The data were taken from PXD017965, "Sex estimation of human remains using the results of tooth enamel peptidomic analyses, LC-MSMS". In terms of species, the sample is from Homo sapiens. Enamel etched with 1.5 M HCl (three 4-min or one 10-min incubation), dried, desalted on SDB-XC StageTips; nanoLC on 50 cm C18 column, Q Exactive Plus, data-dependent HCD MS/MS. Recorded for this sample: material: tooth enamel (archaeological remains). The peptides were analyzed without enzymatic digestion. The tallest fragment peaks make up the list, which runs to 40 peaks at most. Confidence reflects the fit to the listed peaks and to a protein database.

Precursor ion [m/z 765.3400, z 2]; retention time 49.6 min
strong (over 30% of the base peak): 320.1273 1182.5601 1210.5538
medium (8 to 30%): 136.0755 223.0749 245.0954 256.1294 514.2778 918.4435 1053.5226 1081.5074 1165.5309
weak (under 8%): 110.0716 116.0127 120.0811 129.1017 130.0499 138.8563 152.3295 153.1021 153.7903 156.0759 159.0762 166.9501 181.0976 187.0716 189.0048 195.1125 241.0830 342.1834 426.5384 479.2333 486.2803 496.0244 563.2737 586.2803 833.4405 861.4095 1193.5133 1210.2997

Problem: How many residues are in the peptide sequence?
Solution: Peptide length = 13 residues.

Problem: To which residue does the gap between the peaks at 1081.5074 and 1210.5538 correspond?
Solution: Gap 129.0464: glutamate (E), residue mass 129.0426.

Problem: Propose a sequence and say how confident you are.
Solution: RPPYPSYGYEPM[Oxidation]G (confidence 0.99)

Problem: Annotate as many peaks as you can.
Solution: y2+ at 223.07, y3+ at 320.13, b4+ at 514.28, b8+ at 918.44, b9+ at 1081.51, b10+ at 1210.55, y2-CH4SO+ at 159.08, y3-CH4SO+ at 256.13, a4+ at 486.28, a10+ at 1182.56, int(PP) at 195.11, int(PM[Oxidation]) at 245.10, Y immonium at 136.08

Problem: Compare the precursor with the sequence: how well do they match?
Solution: Theory gives m/z 765.3401; the error is then -0.1 ppm.

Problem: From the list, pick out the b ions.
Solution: b4, b8, b9 and b10.

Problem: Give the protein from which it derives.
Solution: Amelogenin, X isoform (AMELX, Q99217), residues 46 to 58.

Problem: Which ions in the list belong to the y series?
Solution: y2 and y3.